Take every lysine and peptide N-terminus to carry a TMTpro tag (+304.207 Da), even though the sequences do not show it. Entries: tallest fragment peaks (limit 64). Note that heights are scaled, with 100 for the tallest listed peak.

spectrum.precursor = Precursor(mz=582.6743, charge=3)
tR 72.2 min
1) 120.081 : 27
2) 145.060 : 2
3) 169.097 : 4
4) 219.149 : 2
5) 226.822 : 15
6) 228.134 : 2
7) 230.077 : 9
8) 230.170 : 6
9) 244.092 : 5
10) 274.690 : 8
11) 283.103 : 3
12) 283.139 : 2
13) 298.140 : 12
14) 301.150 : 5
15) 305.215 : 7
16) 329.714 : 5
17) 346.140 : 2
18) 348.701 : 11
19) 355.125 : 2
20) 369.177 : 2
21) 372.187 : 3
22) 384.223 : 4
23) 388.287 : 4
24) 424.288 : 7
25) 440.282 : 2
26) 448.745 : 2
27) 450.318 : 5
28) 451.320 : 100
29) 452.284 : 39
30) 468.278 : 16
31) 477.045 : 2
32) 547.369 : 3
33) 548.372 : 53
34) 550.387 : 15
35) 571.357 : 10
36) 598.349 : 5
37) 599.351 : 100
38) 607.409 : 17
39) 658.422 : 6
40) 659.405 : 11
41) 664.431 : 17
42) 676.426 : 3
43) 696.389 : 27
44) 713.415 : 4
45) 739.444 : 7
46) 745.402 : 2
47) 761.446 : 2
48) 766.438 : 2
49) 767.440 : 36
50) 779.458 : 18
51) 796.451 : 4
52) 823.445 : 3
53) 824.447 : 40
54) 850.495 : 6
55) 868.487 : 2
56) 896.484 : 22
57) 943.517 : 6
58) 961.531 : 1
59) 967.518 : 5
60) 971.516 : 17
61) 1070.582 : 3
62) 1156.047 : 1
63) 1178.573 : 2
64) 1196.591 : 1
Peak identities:
451.320	y1 +K
548.372	y2 +P
274.690	y2^2+
676.426	y3 +Q
468.278	b1 +Y
696.389	b3 +ID
824.447	b4 +Q
971.516	b5 +F
1070.582	b6 +V
658.422	y3-H2O
659.405	y3-NH3
440.282	a1
796.451	a4
943.517	a5
228.134	int VQ
244.092	int DQ
120.081	imm. F
305.215	tag ion
Candidate peptides:
1) YIDQFVQPK, probability 99%
Modifications: only the fixed ones; Chemical formula: C70[13C]14H130N14[15N]4O21; Monoisotopic mass: 1745.0009 Da; Mass error: +0.1 ppm; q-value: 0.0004; Measured neutral mass: 1745.001 Da; Stretches of unproven order: I2-D3

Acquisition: enzyme=trypsin. Data were collected on Orbitrap Fusion Lumos.